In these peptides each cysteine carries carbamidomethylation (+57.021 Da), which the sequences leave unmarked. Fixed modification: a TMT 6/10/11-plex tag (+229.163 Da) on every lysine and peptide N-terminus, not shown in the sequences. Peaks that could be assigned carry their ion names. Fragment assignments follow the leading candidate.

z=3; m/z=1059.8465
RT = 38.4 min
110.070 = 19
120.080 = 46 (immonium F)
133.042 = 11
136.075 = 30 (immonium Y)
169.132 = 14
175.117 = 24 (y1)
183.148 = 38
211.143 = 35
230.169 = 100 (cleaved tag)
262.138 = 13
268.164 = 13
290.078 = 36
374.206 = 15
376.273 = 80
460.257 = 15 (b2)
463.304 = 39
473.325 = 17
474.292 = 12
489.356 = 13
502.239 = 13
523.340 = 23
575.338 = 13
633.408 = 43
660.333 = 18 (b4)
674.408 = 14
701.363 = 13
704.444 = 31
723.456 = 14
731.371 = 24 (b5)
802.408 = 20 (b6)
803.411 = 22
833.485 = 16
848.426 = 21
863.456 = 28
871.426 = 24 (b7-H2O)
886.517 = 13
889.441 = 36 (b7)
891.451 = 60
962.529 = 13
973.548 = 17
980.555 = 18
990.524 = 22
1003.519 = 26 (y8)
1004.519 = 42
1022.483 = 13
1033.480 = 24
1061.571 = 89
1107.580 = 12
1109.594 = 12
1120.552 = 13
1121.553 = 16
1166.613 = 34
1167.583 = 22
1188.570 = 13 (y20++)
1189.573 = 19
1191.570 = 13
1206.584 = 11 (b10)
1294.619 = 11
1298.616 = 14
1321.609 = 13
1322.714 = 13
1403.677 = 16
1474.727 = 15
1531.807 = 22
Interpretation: TEAEAASMVSMPLYAVMYPVFNELER [90%]
Modifications: only the fixed ones | Chemical formula: C139[13C]4H222N31[15N]O43S3 | Precursor error: -8.1 ppm | Cleavages seen: 8 of 25 | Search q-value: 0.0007 | Neutral mass: 3176.518 Da

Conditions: Enzyme: trypsin. Note that fragmentation was by HCD.